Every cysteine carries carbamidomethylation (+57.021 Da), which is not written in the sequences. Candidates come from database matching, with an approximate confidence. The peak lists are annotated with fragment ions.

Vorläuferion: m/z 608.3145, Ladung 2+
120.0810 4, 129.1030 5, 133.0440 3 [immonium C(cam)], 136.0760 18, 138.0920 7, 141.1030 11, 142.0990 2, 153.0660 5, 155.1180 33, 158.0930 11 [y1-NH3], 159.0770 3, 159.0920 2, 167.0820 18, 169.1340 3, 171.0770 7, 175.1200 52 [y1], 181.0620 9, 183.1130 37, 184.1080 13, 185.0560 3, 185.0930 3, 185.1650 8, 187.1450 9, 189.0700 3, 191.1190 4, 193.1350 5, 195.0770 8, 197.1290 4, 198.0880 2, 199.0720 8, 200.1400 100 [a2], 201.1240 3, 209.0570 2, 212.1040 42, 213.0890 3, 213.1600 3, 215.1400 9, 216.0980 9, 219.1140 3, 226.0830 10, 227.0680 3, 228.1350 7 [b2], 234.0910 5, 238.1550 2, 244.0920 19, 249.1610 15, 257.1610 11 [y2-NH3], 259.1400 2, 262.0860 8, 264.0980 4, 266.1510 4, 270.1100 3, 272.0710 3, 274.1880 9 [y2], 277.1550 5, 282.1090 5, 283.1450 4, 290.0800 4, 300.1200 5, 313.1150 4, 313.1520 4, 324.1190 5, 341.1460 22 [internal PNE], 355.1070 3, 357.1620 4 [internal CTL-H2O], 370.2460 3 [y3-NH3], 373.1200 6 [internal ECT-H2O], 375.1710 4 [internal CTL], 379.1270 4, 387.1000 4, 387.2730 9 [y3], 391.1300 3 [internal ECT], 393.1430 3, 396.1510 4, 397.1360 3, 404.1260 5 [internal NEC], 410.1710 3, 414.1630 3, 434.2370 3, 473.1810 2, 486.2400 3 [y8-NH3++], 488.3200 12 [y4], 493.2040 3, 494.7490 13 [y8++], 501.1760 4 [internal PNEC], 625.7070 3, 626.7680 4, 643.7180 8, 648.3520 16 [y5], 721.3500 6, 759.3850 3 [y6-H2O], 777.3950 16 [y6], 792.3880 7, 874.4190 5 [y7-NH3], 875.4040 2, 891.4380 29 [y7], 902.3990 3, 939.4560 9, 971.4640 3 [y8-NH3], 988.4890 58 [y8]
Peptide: NLPNECTLVR (0.99)
Mods: only the fixed ones | Chemical formula: C50H86N16O17S | Error: +5.5 ppm | Backbone bonds with an ion: 8 of 9 | From protein: Uncharacterized protein (MGAL_10B052869, A0A8B6GX65) | Residues: 564-573 | Termini: one end was not made by the enzyme | Stretches of unproven order: N1-L2

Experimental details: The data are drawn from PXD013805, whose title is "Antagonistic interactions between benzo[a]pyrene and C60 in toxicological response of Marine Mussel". The biological material was derived from Mytilus galloprovincialis. Digestion: trypsin. The mass spectrometer used for acquisition was LTQ Orbitrap Velos.